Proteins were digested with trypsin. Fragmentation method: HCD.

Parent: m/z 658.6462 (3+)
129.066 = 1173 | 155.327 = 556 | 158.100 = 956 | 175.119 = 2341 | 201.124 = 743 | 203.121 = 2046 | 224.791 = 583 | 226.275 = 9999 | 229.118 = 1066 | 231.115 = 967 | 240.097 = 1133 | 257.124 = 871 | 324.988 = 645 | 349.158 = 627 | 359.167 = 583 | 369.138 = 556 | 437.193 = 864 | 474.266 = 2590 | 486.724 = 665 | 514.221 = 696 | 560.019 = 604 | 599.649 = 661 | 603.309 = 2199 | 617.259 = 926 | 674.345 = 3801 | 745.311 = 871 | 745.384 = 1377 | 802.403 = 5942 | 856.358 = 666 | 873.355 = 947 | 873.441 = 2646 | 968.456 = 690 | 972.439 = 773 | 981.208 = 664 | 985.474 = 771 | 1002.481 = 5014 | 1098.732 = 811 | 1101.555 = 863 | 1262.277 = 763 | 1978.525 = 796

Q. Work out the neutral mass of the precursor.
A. 1972.917 Da. Working: subtract the proton mass 1.00728 from the m/z, then multiply by 3.

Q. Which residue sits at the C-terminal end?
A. Arginine, R.

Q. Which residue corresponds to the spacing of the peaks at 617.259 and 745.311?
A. The spacing comes out at 128.052. That corresponds to glutamine (Q), residue mass 128.059.

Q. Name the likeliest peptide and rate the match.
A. MVEEQQQVEAGAAEALDR
Probability correct: 99%

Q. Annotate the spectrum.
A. internal AG 129.066, y1 175.119, internal VE-CO 201.124, a2 203.121, internal VE 229.118, b2 231.115, internal QQ 257.124, y4 474.266, internal EQQQ 514.221, y5 603.309, b5 617.259, y6 674.345, b6 745.311, y7 745.384, y8 802.403, y9 873.441, b8 972.439, y10 1002.481, y11 1101.555

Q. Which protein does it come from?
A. Kinesin motor domain-containing protein (CHLRE_13g588600v5, A0A2K3D0X3, Chlamydomonas reinhardtii), residues 1248 to 1265.

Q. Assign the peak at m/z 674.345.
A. The ion y6 gives the peak at m/z 674.345; it corresponds to the last 6 residues (AEALDR), charge 1+.

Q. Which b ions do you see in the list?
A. b2, b5, b6 and b8.